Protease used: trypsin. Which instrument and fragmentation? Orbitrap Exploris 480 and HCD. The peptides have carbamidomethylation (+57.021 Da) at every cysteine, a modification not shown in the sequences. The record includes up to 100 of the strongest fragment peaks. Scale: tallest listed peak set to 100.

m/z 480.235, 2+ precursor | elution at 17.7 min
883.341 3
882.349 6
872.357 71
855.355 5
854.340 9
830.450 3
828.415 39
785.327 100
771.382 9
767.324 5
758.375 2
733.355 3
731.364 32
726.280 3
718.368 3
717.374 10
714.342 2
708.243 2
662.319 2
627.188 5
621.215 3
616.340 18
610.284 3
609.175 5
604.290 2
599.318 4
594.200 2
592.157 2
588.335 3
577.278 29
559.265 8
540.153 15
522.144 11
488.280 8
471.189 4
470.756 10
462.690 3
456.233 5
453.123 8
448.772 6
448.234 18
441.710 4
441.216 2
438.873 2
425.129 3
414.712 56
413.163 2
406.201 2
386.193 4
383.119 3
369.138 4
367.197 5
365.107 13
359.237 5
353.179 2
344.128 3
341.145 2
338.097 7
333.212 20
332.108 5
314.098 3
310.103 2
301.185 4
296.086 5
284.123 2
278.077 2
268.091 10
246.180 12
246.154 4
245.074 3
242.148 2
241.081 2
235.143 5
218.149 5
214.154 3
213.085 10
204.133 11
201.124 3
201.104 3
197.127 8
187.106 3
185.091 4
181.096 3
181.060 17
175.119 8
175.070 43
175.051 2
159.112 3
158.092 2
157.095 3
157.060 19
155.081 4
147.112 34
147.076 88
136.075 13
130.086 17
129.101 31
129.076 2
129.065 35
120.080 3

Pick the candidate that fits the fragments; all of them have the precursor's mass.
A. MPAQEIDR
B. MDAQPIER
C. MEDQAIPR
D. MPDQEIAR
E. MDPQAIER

D, peptide MPDQEIAR. Counting the matched b and y ions gives 4 for A, 3 for B, 3 for C, 9 for D and 6 for E.

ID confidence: 99%
Identified fragments: 158.092 -> y(1)-NH3, 175.119 -> y(1), 201.104 -> a(2), 246.154 -> y(2), 344.128 -> b(3), 359.237 -> y(3), 406.201 -> y(7)-NH3 2+, 414.712 -> y(7) 2+, 488.280 -> y(4), 599.318 -> y(5)-NH3, 616.340 -> y(5), 714.342 -> y(6)-NH3, 731.364 -> y(6), 828.415 -> y(7)